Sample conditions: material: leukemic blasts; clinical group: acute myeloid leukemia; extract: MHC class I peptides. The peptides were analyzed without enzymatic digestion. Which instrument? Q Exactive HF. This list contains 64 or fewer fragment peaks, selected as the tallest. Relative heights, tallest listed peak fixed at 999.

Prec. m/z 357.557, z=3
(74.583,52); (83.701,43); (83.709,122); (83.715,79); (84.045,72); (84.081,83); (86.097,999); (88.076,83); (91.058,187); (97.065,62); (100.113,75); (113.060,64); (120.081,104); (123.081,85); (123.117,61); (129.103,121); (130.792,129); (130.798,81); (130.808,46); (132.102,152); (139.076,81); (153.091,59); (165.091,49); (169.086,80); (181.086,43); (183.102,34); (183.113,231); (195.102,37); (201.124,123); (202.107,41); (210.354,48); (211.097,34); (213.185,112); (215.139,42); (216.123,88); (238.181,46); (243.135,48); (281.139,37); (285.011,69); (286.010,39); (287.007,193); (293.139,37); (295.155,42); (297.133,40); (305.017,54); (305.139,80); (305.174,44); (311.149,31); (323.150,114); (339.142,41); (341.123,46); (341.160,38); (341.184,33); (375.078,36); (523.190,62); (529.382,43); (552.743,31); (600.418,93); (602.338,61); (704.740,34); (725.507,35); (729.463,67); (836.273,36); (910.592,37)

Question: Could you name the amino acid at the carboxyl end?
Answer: L/I (leucine or isoleucine).

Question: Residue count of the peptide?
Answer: A total of 9 residues.

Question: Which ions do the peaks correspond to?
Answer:
Imm-E-H2O	84.045
Imm-K-NH3	84.081
Imm-L/I	86.097
y1	132.102
a2	215.139
b2	243.135
y4	529.382
y5	600.418
y6	729.463

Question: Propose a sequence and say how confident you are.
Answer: ELVEALKRL (confidence 0.98)

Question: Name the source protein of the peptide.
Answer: Centrosomal protein of 290 kDa (CEP290, O15078), residues 440 to 448.

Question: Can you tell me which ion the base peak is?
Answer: The annotation at m/z 86.097 is Imm-L/I, which stands for the immonium ion of leucine or isoleucine.

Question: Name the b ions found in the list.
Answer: b2.